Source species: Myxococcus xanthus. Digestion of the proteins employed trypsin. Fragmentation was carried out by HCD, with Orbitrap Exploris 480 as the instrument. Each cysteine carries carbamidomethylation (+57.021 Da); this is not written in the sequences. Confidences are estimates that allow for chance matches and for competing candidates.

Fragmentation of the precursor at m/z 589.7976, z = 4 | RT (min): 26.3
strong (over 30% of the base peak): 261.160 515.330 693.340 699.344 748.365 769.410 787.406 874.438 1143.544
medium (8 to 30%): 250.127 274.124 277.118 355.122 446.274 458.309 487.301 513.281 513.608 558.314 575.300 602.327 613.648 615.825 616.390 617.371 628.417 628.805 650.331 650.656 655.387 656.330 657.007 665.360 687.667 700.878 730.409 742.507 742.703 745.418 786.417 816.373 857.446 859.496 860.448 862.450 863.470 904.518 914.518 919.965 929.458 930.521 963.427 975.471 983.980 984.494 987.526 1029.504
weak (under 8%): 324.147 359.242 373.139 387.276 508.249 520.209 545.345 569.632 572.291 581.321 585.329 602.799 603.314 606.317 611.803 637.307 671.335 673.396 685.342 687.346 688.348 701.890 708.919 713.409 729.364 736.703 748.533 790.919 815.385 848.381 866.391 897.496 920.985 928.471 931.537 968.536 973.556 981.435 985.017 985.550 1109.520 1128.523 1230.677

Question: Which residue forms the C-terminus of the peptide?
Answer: Arginine, i.e. R.

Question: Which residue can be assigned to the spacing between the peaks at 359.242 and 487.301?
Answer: They sit 128.059 apart, and that matches glutamine (Q) (residue mass 128.059).

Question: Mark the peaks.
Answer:
m/z 359.242: y3
m/z 487.301: y4
m/z 602.327: y5
m/z 787.406: y7
m/z 874.438: y8
m/z 987.526: y9
m/z 558.314: y10++
m/z 615.825: y11++
m/z 665.360: y12++
m/z 700.878: y13++
m/z 769.410: y14++
m/z 513.281: y14+++
m/z 862.450: y15++
m/z 575.300: y15+++
m/z 919.965: y16++
m/z 613.648: y16+++
m/z 983.980: y17++
m/z 656.330: y17+++
m/z 699.344: y18+++
m/z 748.365: y19+++
m/z 261.160: b2
m/z 685.342: b11++
m/z 975.471: y17-NH3++
m/z 1109.520: b9-NH3
m/z 277.118: internal-FE
m/z 324.147: internal-WH
m/z 355.122: internal-EQD-H2O
m/z 373.139: internal-EQD

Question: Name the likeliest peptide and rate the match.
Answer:
#1 LFEQDWHAVDKISGQDQALR (99%)
Further peaks fit a co-eluting peptide: GFIDEAVGTIR [z=2] - y4 446.274, y5 545.345, y7 745.418, y8 860.448